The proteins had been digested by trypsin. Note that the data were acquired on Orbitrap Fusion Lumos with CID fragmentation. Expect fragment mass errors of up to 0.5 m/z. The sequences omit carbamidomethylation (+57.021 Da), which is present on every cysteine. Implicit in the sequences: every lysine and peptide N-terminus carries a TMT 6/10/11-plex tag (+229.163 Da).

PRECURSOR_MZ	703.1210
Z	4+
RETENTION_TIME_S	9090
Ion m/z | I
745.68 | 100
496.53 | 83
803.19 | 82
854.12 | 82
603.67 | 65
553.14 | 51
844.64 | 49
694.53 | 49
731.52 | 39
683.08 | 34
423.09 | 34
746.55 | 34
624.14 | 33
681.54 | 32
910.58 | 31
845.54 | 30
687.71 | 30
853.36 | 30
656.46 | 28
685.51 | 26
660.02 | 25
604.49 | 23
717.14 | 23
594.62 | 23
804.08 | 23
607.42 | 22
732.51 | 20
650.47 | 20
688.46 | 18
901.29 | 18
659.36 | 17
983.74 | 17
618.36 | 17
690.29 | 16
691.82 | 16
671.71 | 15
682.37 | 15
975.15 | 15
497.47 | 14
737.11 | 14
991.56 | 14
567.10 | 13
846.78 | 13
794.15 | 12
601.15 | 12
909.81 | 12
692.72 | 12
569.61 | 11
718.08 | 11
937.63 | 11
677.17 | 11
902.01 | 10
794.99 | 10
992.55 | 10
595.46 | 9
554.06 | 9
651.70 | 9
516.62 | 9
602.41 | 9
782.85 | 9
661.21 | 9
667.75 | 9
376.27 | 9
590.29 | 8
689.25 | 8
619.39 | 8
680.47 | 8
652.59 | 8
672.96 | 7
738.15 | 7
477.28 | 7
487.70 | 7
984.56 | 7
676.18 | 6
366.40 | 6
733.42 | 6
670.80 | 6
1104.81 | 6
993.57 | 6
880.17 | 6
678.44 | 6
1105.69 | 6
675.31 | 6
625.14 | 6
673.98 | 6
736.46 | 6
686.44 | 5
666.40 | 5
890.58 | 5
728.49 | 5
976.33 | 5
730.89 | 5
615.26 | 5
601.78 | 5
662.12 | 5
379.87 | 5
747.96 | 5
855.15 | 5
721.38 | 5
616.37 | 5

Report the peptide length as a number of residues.
22 residues long.

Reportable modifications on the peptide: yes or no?
Yes. Present: oxidation on M7.

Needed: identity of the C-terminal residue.
Residue: lysine (K).

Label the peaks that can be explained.
376.27 = y1, 477.28 = a3, 567.10 = y8^2, 569.61 = y14^3, 602.41 = y3, 618.36 = b4, 619.39 = b4+i, 624.14 = y9^2, 717.14 = y11^2, 731.52 = b5, 732.51 = b5+i, 745.68 = y12^2, 803.19 = y13^2, 844.64 = b6, 853.36 = y14^2, 983.74 = y16^2, 991.56 = b7, 992.55 = b7+i

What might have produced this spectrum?
STSIIIM(ox)LTDGDANTGESRPEK
Estimated confidence: almost certain, 99%

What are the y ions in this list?
y1, y3, y8, y9, y11, y12, y13, y14 and y16.